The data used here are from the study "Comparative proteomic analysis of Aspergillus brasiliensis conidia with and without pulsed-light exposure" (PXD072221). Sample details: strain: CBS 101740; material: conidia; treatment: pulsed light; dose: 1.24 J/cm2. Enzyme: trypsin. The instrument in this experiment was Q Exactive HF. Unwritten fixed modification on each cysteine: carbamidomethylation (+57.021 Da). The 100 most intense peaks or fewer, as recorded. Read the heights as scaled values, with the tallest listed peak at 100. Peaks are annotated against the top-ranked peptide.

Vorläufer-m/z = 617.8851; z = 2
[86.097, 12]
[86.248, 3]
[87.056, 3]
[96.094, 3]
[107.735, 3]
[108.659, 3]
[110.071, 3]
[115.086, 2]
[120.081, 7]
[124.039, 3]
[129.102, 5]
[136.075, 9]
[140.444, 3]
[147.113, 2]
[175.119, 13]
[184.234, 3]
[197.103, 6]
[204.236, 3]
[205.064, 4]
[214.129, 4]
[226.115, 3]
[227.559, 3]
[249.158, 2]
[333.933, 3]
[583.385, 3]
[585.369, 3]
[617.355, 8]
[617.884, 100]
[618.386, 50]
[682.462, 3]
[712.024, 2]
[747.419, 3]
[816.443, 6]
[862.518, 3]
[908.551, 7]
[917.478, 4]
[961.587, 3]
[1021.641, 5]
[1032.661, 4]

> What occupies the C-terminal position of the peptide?
Residue: arginine (R).

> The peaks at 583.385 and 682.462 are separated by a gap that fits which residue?
Delta = 99.077; match: valine (V) (residue mass 99.068).

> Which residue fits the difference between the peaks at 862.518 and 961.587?
With a residue mass of 99.068, valine (V) matches the gap of 99.069.

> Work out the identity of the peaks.
617.884 precursor(2+); 618.386 precursor(2+) iso1; 175.119 y1; 86.097 imm. L/I; 908.551 y8; 197.103 b2-NH3; 1021.641 y9; 214.129 b2; 961.587 b9; 682.462 y6; 583.385 y5; 862.518 b8

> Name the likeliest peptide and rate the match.
  GRLPEVPIVVR [0.99]

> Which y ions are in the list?
y1, y5, y6, y8 and y9.

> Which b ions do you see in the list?
b2, b8 and b9.

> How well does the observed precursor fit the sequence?
Taking 617.8851 as the calculated m/z, the error equals -0.1 ppm.

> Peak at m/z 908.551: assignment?
The identity of the m/z 908.551 peak is y8: the last 8 residues (PEVPIVVR), charge 1+.